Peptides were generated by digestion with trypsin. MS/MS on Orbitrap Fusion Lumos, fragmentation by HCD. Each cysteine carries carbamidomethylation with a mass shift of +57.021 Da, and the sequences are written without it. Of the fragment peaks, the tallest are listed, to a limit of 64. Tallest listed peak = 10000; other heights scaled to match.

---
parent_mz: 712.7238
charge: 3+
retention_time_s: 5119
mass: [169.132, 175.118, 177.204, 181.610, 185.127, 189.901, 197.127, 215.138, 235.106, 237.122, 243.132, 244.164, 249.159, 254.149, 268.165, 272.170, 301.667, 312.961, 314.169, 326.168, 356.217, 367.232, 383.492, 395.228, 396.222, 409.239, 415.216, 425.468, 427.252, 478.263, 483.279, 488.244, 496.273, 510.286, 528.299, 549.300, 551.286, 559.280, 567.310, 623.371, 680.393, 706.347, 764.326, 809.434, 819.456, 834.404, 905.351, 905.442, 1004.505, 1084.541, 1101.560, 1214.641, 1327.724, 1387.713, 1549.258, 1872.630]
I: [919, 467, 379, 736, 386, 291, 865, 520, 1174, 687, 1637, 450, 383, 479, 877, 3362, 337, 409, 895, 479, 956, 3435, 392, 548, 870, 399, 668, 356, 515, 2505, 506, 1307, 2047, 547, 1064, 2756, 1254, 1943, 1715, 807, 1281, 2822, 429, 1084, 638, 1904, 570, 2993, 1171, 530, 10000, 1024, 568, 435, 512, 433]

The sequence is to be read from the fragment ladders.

Since the precursor at m/z 712.7238 has charge 3+, its neutral mass is 2135.150 Da.

y series, C-terminal end first, starting from the mass of water plus a proton (19.018):
y1 175.118: +156.100 = R
y2 272.170: +97.052 = P
y4 488.244: +216.074 = a gap that could be D + T, or E + S
y5 559.280: +71.036 = A
y6 706.347: +147.067 = F
y7 834.404: +128.057 = Q
y8 905.442: +71.038 = A
y9 1004.505: +99.063 = V
y10 1101.560: +97.055 = P
y11 1214.641: +113.081 = L/I
y12 1327.724: +113.083 = L/I
Step from the final y ion to the whole peptide (MH+): 808.43 = an unresolved gap

Series: b; read from: N-terminus; start: a proton (1.007):
b 395.228: +394.221 = an unresolved gap
b 496.273: +101.045 = T
b 567.310: +71.037 = A
b 680.393: +113.083 = L/I
b 809.434: +129.041 = E

So far the sequence reads [gap 394.221]TALELLPVAQFA[gap 216.074]PR, with masses in place of the unread parts. Leu and Ile weigh the same, so both are written L.

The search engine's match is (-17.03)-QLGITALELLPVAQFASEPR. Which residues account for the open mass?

The gap of 394.221 is (-17.03)-QLGI, calculated 394.222.
The gap of 216.074 is SE, calculated 216.075.
Total: 2135.163 Da calculated, 2135.150 Da from the precursor.

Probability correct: 99%
Ion assignments: y10 = 1101.56; a4 = 367.23; y2 = 272.17; y8 = 905.44; y6 = 706.35; b6-H2O = 549.30; b5-H2O = 478.26; b5 = 496.27; y5 = 559.28; y7 = 834.40; b6 = 567.31; int. LE = 243.13; y4 = 488.24; b7 = 680.39; y10++ = 551.29; y9 = 1004.51; b8 = 809.43; y11 = 1214.64; int. LEL = 356.22; int. ALE = 314.17; int. PVA = 268.17; int. PVAQ = 396.22; a2 = 197.13; int. TALE = 415.22; y12 = 1327.72; b4 = 395.23; y10-NH3 = 1084.54; int. IT = 215.14; int. ALEL = 427.25; a3 = 254.15; y1 = 175.12; int. AL = 185.13